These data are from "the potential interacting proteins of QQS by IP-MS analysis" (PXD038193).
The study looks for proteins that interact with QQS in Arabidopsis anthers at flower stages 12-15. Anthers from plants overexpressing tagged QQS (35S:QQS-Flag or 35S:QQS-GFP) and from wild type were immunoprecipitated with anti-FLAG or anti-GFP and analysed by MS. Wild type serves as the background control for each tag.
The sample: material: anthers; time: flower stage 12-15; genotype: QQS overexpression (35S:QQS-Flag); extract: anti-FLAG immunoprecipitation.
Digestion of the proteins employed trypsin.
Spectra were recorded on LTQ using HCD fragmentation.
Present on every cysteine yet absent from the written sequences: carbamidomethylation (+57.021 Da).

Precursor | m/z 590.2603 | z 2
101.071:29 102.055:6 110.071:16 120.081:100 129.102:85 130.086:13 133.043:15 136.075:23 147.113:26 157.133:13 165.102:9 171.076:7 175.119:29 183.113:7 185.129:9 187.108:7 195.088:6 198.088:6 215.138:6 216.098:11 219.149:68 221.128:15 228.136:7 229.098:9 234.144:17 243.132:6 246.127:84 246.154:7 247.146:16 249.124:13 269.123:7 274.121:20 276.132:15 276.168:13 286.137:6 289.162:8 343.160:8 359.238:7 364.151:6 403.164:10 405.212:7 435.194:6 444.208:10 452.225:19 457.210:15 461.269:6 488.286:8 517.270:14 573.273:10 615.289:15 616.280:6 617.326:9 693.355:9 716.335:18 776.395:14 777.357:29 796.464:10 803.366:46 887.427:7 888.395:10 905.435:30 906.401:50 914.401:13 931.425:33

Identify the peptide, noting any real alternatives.
CLECEELAR (very strong, 99%)

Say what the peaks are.
immonium E 102.055, a1 133.043, y1 175.119, a2 246.127, y2 246.154, b2 274.121, y3 359.238, b3 403.164, y4 488.286, y5 617.326, y6 777.357, y7-H2O 888.395, y7 906.401

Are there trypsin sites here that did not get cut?
No site was missed.

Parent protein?
Ribose-phosphate pyrophosphokinase 4 (PRS4, Q680A5), residues 33 to 41.